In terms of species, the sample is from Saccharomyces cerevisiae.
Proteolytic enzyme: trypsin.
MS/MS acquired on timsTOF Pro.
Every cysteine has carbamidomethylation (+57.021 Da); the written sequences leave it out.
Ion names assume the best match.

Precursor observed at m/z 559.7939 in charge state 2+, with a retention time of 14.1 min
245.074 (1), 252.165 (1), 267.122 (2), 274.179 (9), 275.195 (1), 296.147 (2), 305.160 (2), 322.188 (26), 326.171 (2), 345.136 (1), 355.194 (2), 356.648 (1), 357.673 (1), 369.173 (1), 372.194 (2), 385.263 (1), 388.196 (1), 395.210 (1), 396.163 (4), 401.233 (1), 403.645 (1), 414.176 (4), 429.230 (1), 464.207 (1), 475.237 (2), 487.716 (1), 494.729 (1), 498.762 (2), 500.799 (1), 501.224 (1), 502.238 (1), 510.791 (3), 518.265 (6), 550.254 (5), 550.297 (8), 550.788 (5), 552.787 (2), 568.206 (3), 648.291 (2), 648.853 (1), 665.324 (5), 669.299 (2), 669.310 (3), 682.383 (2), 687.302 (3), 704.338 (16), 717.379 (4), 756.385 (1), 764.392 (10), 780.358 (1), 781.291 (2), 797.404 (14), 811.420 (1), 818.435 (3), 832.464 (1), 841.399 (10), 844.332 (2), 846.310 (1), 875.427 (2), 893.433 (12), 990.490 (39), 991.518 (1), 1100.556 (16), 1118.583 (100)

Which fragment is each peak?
{"y(2)-NH3": 305.160, "y(2)": 322.188, "PEV internal": 326.171, "b(3)": 355.194, "y(4)": 550.297, "precursor-H2O^2": 550.788, "y(5)-NH3": 648.291, "y(5)": 665.324, "PEVDLD internal": 669.310, "b(6)": 682.383, "y(6)": 764.392, "b(7)": 797.404, "y(7)-H2O": 875.427, "y(7)": 893.433, "y(8)": 990.490, "precursor": 1118.583}

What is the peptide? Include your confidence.
- KPEVDLDFR - 99%

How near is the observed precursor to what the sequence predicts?
The theoretical m/z is 559.7957, which gives an error of -3.1 ppm.

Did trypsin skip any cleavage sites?
No, none.

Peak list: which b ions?
b3, b6 and b7.